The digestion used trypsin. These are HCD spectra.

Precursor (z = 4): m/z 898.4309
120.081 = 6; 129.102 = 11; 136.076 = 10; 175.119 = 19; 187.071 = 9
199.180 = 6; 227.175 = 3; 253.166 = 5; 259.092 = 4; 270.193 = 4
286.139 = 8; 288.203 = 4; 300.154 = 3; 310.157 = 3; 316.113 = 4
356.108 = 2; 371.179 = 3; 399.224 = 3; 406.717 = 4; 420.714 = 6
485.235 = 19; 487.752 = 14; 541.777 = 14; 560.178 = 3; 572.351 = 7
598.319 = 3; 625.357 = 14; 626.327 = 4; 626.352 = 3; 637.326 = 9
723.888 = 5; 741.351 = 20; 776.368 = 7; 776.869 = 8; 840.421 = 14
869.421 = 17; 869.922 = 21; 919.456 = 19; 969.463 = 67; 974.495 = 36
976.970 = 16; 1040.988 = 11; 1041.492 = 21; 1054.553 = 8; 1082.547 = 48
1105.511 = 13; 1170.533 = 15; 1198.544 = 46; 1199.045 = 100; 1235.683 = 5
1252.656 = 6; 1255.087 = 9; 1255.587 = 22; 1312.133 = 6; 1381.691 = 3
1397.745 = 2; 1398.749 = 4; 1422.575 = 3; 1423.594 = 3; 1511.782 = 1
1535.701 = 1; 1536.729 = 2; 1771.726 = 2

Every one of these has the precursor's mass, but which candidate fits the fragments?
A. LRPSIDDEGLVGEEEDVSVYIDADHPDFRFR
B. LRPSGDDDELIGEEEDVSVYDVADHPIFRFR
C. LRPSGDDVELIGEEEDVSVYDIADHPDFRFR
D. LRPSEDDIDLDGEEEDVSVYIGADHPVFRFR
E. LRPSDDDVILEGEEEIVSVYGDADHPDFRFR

Option: C; peptide: LRPSGDDVELIGEEEDVSVYDIADHPDFRFR. Matches (b and y ions) = 13 for A, 7 for B, 24 for C, 4 for D and 5 for E.

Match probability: 0.99
Identified fragments:
- 175.12: y1
- 625.36: y4
- 974.50: y7
- 487.75: y7++
- 637.33: y10++
- 776.37: y12++
- 869.42: y14++
- 1040.99: y17++
- 1105.51: y18++
- 1198.54: y20++
- 1255.09: y21++
- 270.19: b2
- 626.33: b6
- 741.35: b7
- 371.18: b7++
- 840.42: b8
- 420.71: b8++
- 969.46: b9
- 485.24: b9++
- 1082.55: b10
- 541.78: b10++
- 598.32: b11++
- 1252.66: b12
- 1381.69: b13
- 253.17: b2-NH3
- 1054.55: a10
- 187.07: internal GE
- 199.18: internal LI-CO
- 227.18: internal LI
- 259.09: internal EE
- 300.15: internal IGE
- 316.11: internal GEE
- 120.08: immonium F
- 136.08: immonium Y
- 776.87: y12++ M+1
- 869.92: y14++ M+1
- 1041.49: y17++ M+1
- 1199.05: y20++ M+1
- 1255.59: y21++ M+1